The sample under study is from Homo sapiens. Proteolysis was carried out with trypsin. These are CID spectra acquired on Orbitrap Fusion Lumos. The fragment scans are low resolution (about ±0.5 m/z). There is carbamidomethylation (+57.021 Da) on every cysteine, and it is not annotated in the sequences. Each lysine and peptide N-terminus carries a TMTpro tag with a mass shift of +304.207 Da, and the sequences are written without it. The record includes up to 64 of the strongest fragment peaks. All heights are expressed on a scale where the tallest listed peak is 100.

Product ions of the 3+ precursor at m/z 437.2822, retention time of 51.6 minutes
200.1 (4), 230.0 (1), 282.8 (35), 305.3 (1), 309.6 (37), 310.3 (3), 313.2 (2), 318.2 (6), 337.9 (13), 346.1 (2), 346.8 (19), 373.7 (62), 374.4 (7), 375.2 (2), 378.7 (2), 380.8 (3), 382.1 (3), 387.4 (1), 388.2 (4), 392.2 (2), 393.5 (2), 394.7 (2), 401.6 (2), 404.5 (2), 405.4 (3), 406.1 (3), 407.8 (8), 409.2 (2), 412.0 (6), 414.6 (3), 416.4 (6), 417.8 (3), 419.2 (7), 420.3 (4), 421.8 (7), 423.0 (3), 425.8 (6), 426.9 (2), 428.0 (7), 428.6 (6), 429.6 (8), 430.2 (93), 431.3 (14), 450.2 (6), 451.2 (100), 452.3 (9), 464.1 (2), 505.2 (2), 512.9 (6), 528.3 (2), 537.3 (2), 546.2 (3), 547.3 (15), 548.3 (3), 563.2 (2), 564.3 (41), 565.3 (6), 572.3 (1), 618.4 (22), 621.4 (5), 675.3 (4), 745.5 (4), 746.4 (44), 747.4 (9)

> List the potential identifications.
  ALEGALK (85%)

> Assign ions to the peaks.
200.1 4 unknown
230.0 1 unknown
282.8 35 y(2)²⁺
305.3 1 unknown
309.6 37 unknown
310.3 3 unknown
313.2 2 unknown
318.2 6 unknown
337.9 13 b(4)²⁺ or y(4)-H2O²⁺
346.1 2 unknown
346.8 19 y(4)²⁺
373.7 62 b(5)²⁺
374.4 7 unknown
375.2 2 unknown
378.7 2 unknown
380.8 3 unknown
382.1 3 unknown
387.4 1 unknown
388.2 4 unknown
392.2 2 unknown
393.5 2 unknown
394.7 2 unknown
401.6 2 unknown
404.5 2 unknown
405.4 3 unknown
406.1 3 unknown
407.8 8 unknown
409.2 2 unknown
412.0 6 unknown
414.6 3 unknown
416.4 6 unknown
417.8 3 unknown
419.2 7 unknown
420.3 4 unknown
421.8 7 unknown
423.0 3 unknown
425.8 6 unknown
426.9 2 unknown
428.0 7 unknown
428.6 6 unknown
429.6 8 unknown
430.2 93 b(6)²⁺
431.3 14 unknown
450.2 6 unknown
451.2 100 y(1)
452.3 9 y(1)+i
464.1 2 unknown
505.2 2 unknown
512.9 6 unknown
528.3 2 unknown
537.3 2 unknown
546.2 3 unknown
547.3 15 y(2)-NH3
548.3 3 y(2)-NH3+i
563.2 2 unknown
564.3 41 y(2)
565.3 6 y(2)+i
572.3 1 unknown
618.4 22 b(3) or y(3)-NH3
621.4 5 unknown
675.3 4 b(4)
745.5 4 unknown
746.4 44 b(5)
747.4 9 b(5)+i